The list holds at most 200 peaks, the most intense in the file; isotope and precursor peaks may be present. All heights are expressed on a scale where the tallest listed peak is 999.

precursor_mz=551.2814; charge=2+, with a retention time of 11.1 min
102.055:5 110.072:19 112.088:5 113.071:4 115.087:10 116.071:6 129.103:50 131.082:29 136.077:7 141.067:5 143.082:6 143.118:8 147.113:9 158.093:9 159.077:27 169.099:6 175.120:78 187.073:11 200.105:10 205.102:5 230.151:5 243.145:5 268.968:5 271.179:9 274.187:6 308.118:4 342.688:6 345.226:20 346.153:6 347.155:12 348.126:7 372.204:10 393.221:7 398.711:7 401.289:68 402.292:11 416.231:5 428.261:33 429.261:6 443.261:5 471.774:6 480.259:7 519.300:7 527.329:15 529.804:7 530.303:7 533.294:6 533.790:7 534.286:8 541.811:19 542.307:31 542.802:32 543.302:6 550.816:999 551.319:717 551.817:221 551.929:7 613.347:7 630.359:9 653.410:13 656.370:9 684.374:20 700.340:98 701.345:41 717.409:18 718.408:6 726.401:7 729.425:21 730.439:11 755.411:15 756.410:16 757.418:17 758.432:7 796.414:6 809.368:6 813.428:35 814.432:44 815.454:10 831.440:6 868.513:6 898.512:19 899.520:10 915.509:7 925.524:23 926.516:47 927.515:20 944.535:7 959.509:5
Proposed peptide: GETGTEVPGVR [firm, 99%]
Molecular formula: C45H76N14O18 | Share of listed intensity explained: 8% | Source protein: Germination protease (gpr, A0A8S0X6Q4) | Residues: 26-36 | Precursor neutral mass: 1100.548 Da
Assigned peaks: 175.120 is y1, 814.432 is y8, 428.261 is y4, 159.077 is a2, 757.418 is y7, 527.329 is y5, 187.073 is b2, 158.093 is y1-NH3, 656.370 is y6, 274.187 is y2, 429.261 is y4+i, 112.088 is imm(R-NH3), 102.055 is imm(E)
Probable second peptide in the scan: SAGRVNDLIR (2+), giving 401.289 is y3, 630.359 is y5, 700.340 is b7, 729.425 is y6

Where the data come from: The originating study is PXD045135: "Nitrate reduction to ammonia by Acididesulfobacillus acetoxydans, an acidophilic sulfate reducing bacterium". Sample from Acididesulfobacillus acetoxydans. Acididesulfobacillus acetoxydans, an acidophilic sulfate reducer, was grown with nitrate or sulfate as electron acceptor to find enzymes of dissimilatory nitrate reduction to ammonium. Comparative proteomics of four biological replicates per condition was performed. Sample details: strain: DSM 29876; material: cells; medium: anoxic basal medium with glycerol and yeast extract; time: mid-exponential phase; treatment: nitrate as electron acceptor (20 mM nitrate). Proteolytic enzyme: trypsin. Precursors were fragmented using HCD; instrument: Orbitrap Exploris 480.